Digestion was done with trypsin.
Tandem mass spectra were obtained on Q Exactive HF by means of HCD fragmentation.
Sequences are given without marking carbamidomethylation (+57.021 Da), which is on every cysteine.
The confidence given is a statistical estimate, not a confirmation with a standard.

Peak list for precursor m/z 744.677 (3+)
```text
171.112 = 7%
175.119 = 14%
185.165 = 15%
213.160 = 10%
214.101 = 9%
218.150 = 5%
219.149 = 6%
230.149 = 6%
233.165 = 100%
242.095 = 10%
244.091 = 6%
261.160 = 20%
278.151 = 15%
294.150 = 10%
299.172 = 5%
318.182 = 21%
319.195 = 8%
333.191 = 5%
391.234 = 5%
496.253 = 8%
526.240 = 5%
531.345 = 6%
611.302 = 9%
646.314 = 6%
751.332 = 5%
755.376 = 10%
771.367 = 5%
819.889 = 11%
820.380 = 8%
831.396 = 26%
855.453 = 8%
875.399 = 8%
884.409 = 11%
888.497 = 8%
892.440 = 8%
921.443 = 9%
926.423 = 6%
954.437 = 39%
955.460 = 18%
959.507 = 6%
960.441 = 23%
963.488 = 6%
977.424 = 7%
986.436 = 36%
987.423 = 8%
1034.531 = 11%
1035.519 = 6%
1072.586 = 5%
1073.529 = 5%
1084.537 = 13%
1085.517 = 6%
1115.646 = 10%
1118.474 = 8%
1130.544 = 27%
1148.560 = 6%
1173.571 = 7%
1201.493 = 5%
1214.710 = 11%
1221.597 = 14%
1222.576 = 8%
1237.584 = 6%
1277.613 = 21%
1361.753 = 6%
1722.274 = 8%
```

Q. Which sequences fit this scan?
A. FLGM[Oxidation]ESCGIHETVYNSIMK (almost certain, 99%)

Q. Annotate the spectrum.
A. 233.17 -> a2, 261.16 -> b2, 278.15 -> y2, 318.18 -> b3, 391.23 -> y3, 611.30 -> y10(2+), 755.38 -> y6, 819.89 -> y14(2+), 875.40 -> y15-18(2+), 884.41 -> y15(2+), 954.44 -> y17-64(2+), 977.42 -> y17-18(2+), 986.44 -> y17(2+), 1084.54 -> y9, 1221.60 -> y10

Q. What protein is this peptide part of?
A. Actin-87E (Act87E, P10981), residues 267 to 285 (shared; other genes: 4).

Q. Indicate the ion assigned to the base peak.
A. m/z 233.165 = a2; the first 2 residues (FL), charge 1+, minus CO.

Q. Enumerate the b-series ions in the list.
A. b2 and b3.